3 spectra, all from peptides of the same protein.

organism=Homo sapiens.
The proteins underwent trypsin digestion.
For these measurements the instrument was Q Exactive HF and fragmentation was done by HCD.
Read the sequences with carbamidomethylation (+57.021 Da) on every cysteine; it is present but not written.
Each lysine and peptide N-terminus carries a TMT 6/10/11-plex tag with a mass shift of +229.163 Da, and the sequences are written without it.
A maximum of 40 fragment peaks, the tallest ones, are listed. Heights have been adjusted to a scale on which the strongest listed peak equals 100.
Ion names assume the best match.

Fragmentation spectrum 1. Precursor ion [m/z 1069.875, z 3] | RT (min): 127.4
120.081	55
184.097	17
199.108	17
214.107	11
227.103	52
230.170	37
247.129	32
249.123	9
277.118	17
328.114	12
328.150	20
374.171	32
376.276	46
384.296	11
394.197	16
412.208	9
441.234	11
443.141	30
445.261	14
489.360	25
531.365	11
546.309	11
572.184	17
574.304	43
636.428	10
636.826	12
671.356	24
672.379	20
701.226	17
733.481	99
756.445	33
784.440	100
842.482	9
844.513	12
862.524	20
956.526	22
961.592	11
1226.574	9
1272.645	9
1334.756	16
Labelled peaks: 120.081: immonium F, 199.108: internal EP-CO, 227.103: internal EP, 230.170: intact tag, 249.123: internal EF-CO, 277.118: internal EF, 328.114: internal PDD, 374.171: internal PEF, 376.276: y1, 443.141: internal PDDD, 445.261: b2, 489.360: y2, 546.309: a3, 572.184: internal PDDDE, 574.304: b3, 636.428: y3, 671.356: b4, 701.226: internal PDDDEE, 733.481: y4, 756.445: a5, 784.440: b5, 844.513: y5-H2O, 862.524: y5, 961.592: y6, 1226.574: b9, 1334.756: y9
Top candidate: SQEPLPDDDEEFELPEFVEPFLK (almost certain)

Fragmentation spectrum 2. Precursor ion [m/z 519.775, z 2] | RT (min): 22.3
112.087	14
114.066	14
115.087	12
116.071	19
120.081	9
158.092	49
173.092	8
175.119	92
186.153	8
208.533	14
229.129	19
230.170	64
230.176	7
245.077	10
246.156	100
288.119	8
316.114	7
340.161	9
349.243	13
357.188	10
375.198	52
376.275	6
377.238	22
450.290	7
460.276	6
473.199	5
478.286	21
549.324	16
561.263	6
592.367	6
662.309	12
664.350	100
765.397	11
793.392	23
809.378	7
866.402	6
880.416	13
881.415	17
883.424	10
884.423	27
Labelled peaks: 112.087: immonium R-NH3, 120.081: immonium F, 158.092: y1-NH3, 173.092: internal TA, 175.119: y1, 229.129: y2-NH3, 230.170: intact tag, 245.077: internal DE, 246.156: y2, 288.119: internal TAD, 316.114: internal ADE, 349.243: a1, 357.188: y3-H2O, 375.198: y3, 377.238: b1, 450.290: a2, 460.276: b2-H2O, 473.199: y4-NH3, 478.286: b2, 549.324: b3, 561.263: y5, 662.309: y6, 664.350: b4, 765.397: a5, 793.392: b5
Top candidate: FTADEAR (almost certain)

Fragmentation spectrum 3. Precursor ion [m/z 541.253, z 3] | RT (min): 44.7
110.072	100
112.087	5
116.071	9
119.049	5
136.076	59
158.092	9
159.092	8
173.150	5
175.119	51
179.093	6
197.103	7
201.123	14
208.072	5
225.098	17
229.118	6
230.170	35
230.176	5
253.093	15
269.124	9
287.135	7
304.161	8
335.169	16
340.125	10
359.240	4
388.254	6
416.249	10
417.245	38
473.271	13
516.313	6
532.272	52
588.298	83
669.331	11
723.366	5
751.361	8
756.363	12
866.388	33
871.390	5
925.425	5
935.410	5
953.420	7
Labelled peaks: 110.072: immonium H, 112.087: immonium R-NH3, 136.076: immonium Y, 158.092: y1-NH3, 159.092: immonium W, 175.119: y1, 197.103: internal SH-CO, 201.123: internal DI-CO, 225.098: internal SH, 229.118: internal DI, 230.170: intact tag, 253.093: internal HD, 287.135: y2-NH3, 304.161: y2, 335.169: y5++, 340.125: internal DSH, 388.254: a1, 416.249: b1, 417.245: y3, 473.271: b2, 532.272: y4, 588.298: b3, 669.331: y5, 723.366: a4, 751.361: b4, 756.363: y6, 866.388: b5, 871.390: y7, 925.425: a6, 935.410: b6-H2O, 953.420: b6
Top candidate: WGDYDSHDIER (almost certain)

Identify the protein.
Pre-mRNA-processing-splicing factor 8 (PRPF8, Q6P2Q9).